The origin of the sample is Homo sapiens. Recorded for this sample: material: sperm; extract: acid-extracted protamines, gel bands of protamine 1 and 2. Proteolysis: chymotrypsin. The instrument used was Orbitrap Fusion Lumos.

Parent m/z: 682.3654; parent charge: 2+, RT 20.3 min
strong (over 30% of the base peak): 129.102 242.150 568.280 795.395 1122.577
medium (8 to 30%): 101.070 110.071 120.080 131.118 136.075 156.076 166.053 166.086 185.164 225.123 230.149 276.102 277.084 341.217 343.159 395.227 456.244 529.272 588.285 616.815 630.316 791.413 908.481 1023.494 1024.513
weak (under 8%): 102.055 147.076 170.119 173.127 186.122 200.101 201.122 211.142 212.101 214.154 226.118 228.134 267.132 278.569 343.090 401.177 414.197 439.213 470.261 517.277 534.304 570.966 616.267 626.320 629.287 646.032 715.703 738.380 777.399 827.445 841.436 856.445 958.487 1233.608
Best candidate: IQVDIGGGQTKTF
ID confidence: 0.99
Intensity explained: 50%
Backbone bonds with an ion: 8 of 12
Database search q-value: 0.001
Organism: Homo sapiens
Residues whose order the peaks leave open: I1-Q2, G7-T10
Annotation: 101.07 = Imm-Q, 120.08 = Imm-F, 166.09 = y1, 214.15 = a2, 225.12 = b2-NH3, 228.13 = QV internal, 230.15 = TK internal, 242.15 = b2, 267.13 = y2, 341.22 = b3, 343.16 = QVD internal, 395.23 = y3, 439.21 = b4-NH3, 456.24 = b4, 616.82 = y12-H2O^2+, 738.38 = y7, 795.40 = y8, 908.48 = y9, 1023.49 = y10, 1122.58 = y11, 1233.61 = y12-NH3